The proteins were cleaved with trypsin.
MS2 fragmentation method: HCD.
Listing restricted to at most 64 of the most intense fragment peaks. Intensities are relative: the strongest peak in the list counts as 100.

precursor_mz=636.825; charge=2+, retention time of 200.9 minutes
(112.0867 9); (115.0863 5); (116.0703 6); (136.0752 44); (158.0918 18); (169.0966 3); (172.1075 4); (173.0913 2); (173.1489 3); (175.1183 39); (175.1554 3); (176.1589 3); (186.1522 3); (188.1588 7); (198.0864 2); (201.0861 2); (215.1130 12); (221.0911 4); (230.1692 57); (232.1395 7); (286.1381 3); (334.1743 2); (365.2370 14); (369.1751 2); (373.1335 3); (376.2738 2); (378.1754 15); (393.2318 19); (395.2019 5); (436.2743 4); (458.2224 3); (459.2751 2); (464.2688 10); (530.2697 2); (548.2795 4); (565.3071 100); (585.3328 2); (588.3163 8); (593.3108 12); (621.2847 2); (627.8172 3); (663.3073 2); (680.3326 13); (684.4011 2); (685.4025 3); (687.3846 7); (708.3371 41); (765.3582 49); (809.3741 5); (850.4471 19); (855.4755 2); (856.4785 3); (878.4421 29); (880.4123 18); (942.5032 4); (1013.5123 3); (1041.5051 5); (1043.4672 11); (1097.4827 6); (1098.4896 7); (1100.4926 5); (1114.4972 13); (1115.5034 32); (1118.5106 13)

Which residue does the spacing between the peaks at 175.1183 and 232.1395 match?
A residue mass of 57.0215, that of glycine (G), matches the observed gap of 57.0212.

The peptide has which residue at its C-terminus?
Arginine, symbol R.

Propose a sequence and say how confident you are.
[TMT6plex]-YAEDGLYGR
Estimated confidence: 99%

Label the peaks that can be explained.
112.09: immonium R-NH3, 136.08: immonium Y, 158.09: y1-NH3, 173.09: internal-AE-CO, 175.12: y1, 201.09: internal-AE, 215.11: y2-NH3, 221.09: internal-YG, 230.17: whole tag, 232.14: y2, 286.14: internal-DGL, 334.17: internal-GLY, 365.24: a1, 373.13: internal-AEDG, 378.18: y3-NH3, 393.23: b1, 395.20: y3, 436.27: a2, 464.27: b2, 548.28: y5-NH3, 565.31: y5, 593.31: b3, 627.82: p-H2O^2+, 663.31: y6-NH3, 680.33: y6, 708.34: b4, 765.36: b5, 809.37: y7, 850.45: a6, 878.44: b6, 880.41: y8, 1013.51: a7, 1041.51: b7
Likely also present: [TMT6plex]-TGAEVPALER, 2+, precursor 636.36. Ions: 459.28: b3, 585.33: y5, 588.32: b4, 684.40: y6, 687.38: b5, 855.48: b7